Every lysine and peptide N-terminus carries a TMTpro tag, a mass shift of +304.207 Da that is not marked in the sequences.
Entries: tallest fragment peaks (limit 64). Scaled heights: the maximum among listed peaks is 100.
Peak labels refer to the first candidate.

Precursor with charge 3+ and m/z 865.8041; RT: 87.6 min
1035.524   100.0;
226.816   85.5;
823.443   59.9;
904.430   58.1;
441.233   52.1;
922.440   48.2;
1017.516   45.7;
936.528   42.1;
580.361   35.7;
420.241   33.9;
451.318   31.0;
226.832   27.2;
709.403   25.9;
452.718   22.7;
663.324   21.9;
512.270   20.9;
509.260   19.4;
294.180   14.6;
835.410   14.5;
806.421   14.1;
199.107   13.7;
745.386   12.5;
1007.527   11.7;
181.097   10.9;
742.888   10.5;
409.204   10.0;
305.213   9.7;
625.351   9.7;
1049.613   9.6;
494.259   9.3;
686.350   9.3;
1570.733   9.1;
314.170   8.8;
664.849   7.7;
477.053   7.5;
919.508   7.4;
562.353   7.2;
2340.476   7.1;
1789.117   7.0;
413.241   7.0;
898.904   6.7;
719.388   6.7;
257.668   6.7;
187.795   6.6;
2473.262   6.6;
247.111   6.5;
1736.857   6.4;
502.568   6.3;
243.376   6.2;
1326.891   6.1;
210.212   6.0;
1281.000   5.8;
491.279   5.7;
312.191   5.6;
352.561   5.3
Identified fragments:
y1 451.318
y2 580.361
y3 709.403
y4 823.443
y5 936.528
y6 1049.613
y8²⁺ 625.351
b1 420.241
b2 491.279
b4 663.324
b6 835.410
b7 922.440
b8 1035.524
y2-H2O 562.353
y4-NH3 806.421
y5-NH3 919.508
b7-H2O 904.430
b8-H2O 1017.516
a8 1007.527
internal-PT-H2O 181.097
internal-PT 199.107
internal-IPT-H2O 294.180
internal-IPT 312.191
internal-IEA 314.170
internal-PTIE 441.233
internal-PTIEA 512.270
tag ion 305.213
Suggested sequence: N(deam)AGDTASIPTIEAILNEEK - confident, 99%
PTMs: deamidation on N1
Backbone bonds with an ion: 13 of 18
Residues the ladder does not order: G3-D4, T5-A6, P9-I11, E12-A13

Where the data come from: Protein digestion was performed with trypsin. MS used: Orbitrap Fusion Lumos.